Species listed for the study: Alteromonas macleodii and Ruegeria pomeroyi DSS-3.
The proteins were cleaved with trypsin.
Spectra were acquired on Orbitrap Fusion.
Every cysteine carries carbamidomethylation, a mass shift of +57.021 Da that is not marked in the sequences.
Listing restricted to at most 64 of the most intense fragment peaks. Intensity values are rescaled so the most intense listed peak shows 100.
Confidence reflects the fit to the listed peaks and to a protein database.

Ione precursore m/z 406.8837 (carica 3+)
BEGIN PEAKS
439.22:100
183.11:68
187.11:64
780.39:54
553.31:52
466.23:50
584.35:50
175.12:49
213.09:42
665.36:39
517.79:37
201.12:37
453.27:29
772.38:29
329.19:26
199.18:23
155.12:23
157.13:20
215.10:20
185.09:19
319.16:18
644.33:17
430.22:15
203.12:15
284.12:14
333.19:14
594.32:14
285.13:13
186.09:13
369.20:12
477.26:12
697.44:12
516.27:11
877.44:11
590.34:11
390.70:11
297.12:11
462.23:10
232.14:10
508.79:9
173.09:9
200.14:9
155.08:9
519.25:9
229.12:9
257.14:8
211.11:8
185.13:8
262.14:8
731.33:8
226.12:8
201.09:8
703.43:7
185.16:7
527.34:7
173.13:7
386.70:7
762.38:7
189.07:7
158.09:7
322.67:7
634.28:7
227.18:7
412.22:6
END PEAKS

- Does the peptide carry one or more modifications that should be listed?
  The answer is no.

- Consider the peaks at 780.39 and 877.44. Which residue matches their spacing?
  The spacing of 97.05 matches proline (P), whose residue mass is 97.05.

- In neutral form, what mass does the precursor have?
  Mass (neutral) 1217.629 Da, computed as (m/z − 1.00728) × 3.

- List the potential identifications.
  - EVLPDAKFGDK: 0.99

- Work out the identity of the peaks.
  439.22 = y8 2+; 780.39 = y7; 466.23 = y4; 665.36 = y6; 201.12 = a2; 319.16 = y3; 430.22 = y8-H2O 2+; 284.12 = internal PDA; 333.19 = y6 2+; 594.32 = y5; 877.44 = y8; 390.70 = y7 2+; 462.23 = internal DAKF; 229.12 = b2; 211.11 = b2-H2O; 262.14 = y2; 762.38 = y7-H2O; 412.22 = internal PDAK

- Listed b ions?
  b2.

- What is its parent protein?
  Small ribosomal subunit protein uS7 (rpsG, Q5LMR3, Ruegeria pomeroyi), residues 11 to 21.